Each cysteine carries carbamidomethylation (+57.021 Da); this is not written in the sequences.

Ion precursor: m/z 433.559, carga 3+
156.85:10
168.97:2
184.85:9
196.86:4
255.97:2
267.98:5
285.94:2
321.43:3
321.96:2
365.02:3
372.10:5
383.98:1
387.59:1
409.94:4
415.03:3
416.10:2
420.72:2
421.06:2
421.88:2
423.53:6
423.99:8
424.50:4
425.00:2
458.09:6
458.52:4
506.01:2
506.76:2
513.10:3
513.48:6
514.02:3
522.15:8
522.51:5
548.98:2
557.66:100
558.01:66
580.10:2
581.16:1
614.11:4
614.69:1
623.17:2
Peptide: ALAQWSGPHGFK - 99%
PTMs: none; Matched intensity: 39%; Bonds covered: 2 of 11; Observed mass: 1297.655 Da
Marked peaks:
y10++: 557.66
b2+: 184.85
y9++: 522.15

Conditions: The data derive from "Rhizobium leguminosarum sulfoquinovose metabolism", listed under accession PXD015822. Sample: Rhizobium cf. leguminosarum. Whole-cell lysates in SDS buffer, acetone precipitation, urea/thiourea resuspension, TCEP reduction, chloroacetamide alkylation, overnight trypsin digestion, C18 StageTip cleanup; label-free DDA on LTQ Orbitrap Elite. Sample details: material: whole cell lysate; treatment: sulfoquinovose. Proteolysis: trypsin. Acquisition: CID on LTQ Orbitrap Elite. Low-resolution MS/MS; allow 0.5 m/z on fragment masses.